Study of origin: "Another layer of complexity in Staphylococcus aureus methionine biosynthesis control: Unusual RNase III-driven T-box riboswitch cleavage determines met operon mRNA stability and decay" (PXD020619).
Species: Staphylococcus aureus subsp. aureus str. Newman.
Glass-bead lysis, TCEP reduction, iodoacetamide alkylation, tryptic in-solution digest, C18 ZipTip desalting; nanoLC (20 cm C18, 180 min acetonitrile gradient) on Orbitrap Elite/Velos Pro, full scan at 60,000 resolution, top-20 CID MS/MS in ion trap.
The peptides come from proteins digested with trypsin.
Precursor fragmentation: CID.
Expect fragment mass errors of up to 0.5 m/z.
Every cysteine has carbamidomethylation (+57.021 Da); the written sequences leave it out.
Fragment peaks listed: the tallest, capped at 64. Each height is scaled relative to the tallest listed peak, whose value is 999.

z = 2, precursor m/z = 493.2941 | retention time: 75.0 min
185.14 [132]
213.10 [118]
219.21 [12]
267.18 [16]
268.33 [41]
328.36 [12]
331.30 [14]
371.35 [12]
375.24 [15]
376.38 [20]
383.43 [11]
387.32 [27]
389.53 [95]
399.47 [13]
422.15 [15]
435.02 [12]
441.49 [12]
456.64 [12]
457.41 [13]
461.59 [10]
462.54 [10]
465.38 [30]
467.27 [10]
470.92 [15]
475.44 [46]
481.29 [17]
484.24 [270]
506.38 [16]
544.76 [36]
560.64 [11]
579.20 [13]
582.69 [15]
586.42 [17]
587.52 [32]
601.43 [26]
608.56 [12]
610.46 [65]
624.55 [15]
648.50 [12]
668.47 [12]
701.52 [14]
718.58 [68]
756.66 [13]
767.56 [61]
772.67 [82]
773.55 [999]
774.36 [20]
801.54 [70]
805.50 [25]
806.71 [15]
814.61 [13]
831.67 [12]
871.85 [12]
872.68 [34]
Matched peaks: [(268.33, "y2"), (610.46, "y5"), (773.55, "y6"), (387.32, "y6++"), (872.68, "y7"), (213.10, "b2"), (718.58, "b6"), (185.14, "a2"), (484.24, "precursor-H2O++"), (774.36, "y6 iso1")]
Match: LVYNIDLK[Label:13C(6)15N(2)]
Confidence: very strong
Molecular formula: C40[13C]6H76N8[15N]2O13 | Calculated monoisotopic mass: 984.5735 Da | Share of listed intensity explained: 65% | Bonds covered: 4 of 7 | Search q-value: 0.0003 | From protein: Uncharacterized protein (NWMN_0364, A0A0H3K685) | Protein positions: 159-166 | Measured neutral mass: 984.574 Da | Stretches of unproven order: N4-D6, L7-K8